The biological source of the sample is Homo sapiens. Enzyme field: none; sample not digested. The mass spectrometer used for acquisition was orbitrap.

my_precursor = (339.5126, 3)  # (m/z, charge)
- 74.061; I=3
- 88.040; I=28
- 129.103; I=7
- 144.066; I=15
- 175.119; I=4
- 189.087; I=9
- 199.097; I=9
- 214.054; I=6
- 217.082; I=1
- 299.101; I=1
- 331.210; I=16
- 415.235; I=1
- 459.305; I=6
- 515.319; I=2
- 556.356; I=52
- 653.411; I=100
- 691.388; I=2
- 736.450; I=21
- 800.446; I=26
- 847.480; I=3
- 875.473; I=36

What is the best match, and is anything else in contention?
DTM[Oxidation]PPKGVR
ID confidence: secure, 99%

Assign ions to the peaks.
[(74.061, "imm T"), (88.040, "a1"), (175.119, "y1"), (189.087, "a2"), (217.082, "b2"), (331.210, "y3"), (459.305, "y4"), (556.356, "y5"), (653.411, "y6"), (736.450, "y7-CH4SO"), (800.446, "y7")]

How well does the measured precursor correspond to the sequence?
The m/z calculates to 339.5113, so the error is +3.8 ppm.

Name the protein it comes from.
ATP-dependent RNA helicase DDX3X (DDX3X, O00571), residues 368 to 376; number of other genes with the same peptide: 1.

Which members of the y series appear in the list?
y1, y3, y4, y5, y6 and y7.